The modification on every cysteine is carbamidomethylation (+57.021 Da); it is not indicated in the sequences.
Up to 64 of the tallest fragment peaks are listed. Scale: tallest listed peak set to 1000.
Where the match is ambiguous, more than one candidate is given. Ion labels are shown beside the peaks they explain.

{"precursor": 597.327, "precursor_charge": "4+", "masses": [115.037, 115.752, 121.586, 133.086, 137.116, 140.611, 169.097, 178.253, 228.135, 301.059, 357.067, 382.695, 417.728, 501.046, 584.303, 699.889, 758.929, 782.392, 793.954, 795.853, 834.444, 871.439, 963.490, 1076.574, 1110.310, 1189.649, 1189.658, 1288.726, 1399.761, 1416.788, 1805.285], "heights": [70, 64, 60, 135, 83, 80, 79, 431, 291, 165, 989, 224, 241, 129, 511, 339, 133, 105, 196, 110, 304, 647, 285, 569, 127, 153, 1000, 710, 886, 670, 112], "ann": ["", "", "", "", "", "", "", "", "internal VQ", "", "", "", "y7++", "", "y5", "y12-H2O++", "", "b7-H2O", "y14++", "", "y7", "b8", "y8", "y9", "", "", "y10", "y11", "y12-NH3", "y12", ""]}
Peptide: K[Label:13C(6)15N(2)]FDVNTSAVQVLIEHIGNLDR[Label:13C(6)15N(4)] - 0.90
Mods: a heavy SILAC label on K1 and a heavy SILAC label on R21
Elemental formula: C92[13C]12H170N24[15N]6O33
Theoretical neutral mass: 2385.2771 Da
Bonds covered: 9 of 20
Source protein: Clathrin heavy chain 1 (CLTC, Q00610)
Position in protein: 1074-1094
Protein's organism: Homo sapiens
Precursor neutral mass: 2385.279 Da
Order not shown by the fragments: K1-S7, H15-I16, G17-R21

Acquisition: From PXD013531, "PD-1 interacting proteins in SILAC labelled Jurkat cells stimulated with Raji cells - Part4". The specimen is from Homo sapiens. Experimental condition: strain: Jurkat T cells with heavy-labelled Raji B cells; material: PD-1-OST affinity-purified complexes from cell lysate; extract: Strep-Tactin affinity purification. Cleavage enzyme: trypsin. Recorded on Orbitrap Fusion Lumos. These are deconvoluted peaks, so an ion of higher charge, the precursor included, can appear at its 1+ m/z.